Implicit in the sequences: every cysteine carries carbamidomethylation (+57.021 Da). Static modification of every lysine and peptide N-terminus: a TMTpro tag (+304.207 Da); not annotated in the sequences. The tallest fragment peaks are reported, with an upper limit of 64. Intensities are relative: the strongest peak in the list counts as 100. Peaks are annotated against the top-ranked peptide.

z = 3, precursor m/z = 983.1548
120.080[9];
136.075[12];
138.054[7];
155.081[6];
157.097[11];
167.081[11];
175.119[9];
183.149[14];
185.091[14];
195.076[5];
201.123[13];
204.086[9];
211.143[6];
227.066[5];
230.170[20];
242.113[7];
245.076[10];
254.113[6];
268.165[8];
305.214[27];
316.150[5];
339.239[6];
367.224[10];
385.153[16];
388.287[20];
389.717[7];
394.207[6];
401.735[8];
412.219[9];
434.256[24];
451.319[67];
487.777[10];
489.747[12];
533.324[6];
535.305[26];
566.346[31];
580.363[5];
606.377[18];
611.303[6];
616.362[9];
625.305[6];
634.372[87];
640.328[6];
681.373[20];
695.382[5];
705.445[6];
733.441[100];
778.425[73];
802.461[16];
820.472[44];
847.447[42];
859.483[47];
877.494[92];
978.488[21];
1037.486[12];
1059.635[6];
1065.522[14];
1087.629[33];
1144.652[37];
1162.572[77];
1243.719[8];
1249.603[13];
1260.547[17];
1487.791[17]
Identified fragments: {"155.081": "internal GP", "157.097": "internal GV", "167.081": "internal SP-18", "183.149": "internal PL-28", "185.091": "internal SP", "201.123": "internal TV", "211.143": "internal PL", "227.066": "internal ED-18", "242.113": "internal SGP", "245.076": "internal ED", "268.165": "internal GPL", "305.214": "whole tag", "316.150": "internal DIS", "389.717": "y4^2", "434.256": "b1", "451.319": "y1", "489.747": "y6-98^2", "535.305": "b2", "566.346": "y2", "606.377": "a3", "611.303": "internal PLGVED", "616.362": "b3-18", "625.305": "y9-98^2", "634.372": "b3", "681.373": "y3", "705.445": "a4", "733.441": "b4", "778.425": "y4", "802.461": "b5-18", "820.472": "b5", "847.447": "y5-98", "859.483": "b6-18", "877.494": "b6", "978.488": "y6-98", "1059.635": "a8", "1065.522": "y7-98", "1087.629": "b8", "1144.652": "b9", "1162.572": "y8-98", "1243.719": "b10", "1249.603": "y9-98", "1260.547": "y8", "1487.791": "b12"}
Candidate peptides:
* ETVVSGPLGVEDISPSMS[+79.9663]PDDK: 99%
Molecular formula: C111[13C]14H206N25[15N]4O47PS; Precursor error: -0.2 ppm; Matched intensity: 85%; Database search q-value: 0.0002; Measured neutral mass: 2946.443 Da; Order not fixed by the main ion series: P7-L8, E11-D12, I13-S14, P15-S18

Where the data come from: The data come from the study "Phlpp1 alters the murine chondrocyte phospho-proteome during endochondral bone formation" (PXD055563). Origin (species): Mus musculus. Recorded for this sample: material: chondrocytes; extract: phosphopeptide enriched (Fe-NTA); fraction: 03. Peptides were generated by digestion with trypsin. The mass spectrometer used for acquisition was Orbitrap Fusion Lumos.